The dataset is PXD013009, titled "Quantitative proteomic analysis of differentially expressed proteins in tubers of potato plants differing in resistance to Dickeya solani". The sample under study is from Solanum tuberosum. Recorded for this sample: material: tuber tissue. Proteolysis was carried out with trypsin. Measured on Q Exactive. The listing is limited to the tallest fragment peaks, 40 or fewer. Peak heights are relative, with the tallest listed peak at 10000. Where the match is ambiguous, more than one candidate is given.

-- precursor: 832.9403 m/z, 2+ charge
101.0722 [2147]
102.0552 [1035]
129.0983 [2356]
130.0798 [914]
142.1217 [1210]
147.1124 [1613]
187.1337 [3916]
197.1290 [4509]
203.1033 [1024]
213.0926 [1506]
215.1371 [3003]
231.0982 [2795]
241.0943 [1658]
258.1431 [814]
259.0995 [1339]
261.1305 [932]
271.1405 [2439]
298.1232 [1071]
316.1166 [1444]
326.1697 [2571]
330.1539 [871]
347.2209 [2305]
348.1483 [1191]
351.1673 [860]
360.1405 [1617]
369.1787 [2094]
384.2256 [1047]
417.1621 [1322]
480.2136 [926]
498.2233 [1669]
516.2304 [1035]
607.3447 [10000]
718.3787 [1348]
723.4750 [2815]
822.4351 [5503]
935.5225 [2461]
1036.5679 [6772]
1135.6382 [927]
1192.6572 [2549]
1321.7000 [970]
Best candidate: ITEEGVTISQPYSLK (confidence 99%)
PTMs: none | Chemical formula: C74H121N17O26 | Error: -0.5 ppm | Bonds covered: 9 of 14 | Precursor neutral mass: 1663.866 Da
Fragment ions:
101.0722	imm(Q)
102.0552	imm(E)
147.1124	y1
197.1290	b2-H2O
203.1033	int. TE-CO
215.1371	b2
231.0982	int. TE
258.1431	int. GVT
316.1166	int. EEG
326.1697	b3-H2O
360.1405	int. TEE
417.1621	int. TEEG
607.3447	y5
718.3787	y6-NH3
822.4351	y7
935.5225	y8
1036.5679	y9
1135.6382	y10
1192.6572	y11
1321.7000	y12